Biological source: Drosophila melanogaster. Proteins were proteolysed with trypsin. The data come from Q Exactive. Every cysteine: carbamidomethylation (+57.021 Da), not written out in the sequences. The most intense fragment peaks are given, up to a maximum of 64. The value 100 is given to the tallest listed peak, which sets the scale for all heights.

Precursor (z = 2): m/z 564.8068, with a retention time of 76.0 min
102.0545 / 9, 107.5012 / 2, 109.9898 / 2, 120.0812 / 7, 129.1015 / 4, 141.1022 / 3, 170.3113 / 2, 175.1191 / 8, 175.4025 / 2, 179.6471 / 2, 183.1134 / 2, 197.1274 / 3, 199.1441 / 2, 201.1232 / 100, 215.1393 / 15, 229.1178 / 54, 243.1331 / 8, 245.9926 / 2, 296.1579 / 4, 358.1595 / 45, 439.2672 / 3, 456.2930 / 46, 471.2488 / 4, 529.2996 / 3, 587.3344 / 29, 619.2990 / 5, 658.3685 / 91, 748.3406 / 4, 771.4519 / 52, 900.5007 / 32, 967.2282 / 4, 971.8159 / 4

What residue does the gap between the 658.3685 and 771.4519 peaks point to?
Spacing 113.0834 -> leucine or isoleucine (L/I), residue mass 113.0841.

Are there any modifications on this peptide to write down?
Negative.

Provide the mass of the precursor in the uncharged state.
The m/z less the proton mass (1.00728), all multiplied by 2, is 1127.599 Da.

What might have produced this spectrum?
1. DLEIAMPALR (near certain)

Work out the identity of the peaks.
m/z 175.12: y1
m/z 456.29: y4
m/z 587.33: y5
m/z 658.37: y6
m/z 771.45: y7
m/z 900.50: y8
m/z 229.12: b2
m/z 358.16: b3
m/z 471.25: b4
m/z 439.27: y4-NH3
m/z 201.12: a2
m/z 215.14: int(LE-CO)
m/z 243.13: int(LE)
m/z 102.05: E immonium

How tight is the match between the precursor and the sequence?
The m/z should be 564.8077 in theory, so the error is -1.6 ppm.

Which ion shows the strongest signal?
m/z: 201.1232 | Ion: a2 | Description: the first 2 residues (DL), charge 1+, minus CO

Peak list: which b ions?
b2, b3 and b4.